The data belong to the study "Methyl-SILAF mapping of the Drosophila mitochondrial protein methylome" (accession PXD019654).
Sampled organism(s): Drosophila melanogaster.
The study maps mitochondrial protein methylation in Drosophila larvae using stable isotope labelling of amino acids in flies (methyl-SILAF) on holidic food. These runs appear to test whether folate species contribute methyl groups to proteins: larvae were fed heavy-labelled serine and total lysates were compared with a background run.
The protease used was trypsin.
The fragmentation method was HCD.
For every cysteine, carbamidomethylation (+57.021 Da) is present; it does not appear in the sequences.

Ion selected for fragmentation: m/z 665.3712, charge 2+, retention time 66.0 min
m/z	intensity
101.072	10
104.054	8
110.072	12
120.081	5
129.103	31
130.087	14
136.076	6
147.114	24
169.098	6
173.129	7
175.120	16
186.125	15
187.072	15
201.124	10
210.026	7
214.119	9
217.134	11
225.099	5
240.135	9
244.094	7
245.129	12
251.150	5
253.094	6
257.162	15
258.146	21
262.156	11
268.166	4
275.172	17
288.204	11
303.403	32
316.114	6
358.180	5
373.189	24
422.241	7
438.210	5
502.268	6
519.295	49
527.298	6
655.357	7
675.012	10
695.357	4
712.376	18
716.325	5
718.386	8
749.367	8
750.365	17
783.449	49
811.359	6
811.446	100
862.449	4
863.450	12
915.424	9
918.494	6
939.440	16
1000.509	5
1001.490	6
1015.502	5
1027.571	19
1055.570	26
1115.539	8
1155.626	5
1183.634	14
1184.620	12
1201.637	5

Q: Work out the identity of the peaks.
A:
m/z 147.11: y1 +K
m/z 275.17: y2 +Q
m/z 422.24: y3 +F
m/z 519.30: y4 +P
m/z 527.30: b4
m/z 655.36: b5 +Q
m/z 712.38: b6 +G
m/z 811.45: b7 +V
m/z 1055.57: b9 +PF
m/z 1183.63: b10 +Q
m/z 129.10: y1-H2O
m/z 130.09: y1-NH3
m/z 257.16: y2-H2O
m/z 258.15: y2-NH3
m/z 502.27: y4-NH3
m/z 1155.63: y10-H2O
m/z 695.36: b6-NH3
m/z 783.45: a7
m/z 1027.57: a9
m/z 373.19: internal PFQ
m/z 101.07: imm(Q)
m/z 120.08: imm(F)

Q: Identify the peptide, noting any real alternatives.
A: RLQEQGVPFQK
Conf.: 99%
Other possibilities: -

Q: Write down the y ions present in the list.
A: y1, y2, y3 and y4.

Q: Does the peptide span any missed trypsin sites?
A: Number missed: 1, directly after R1.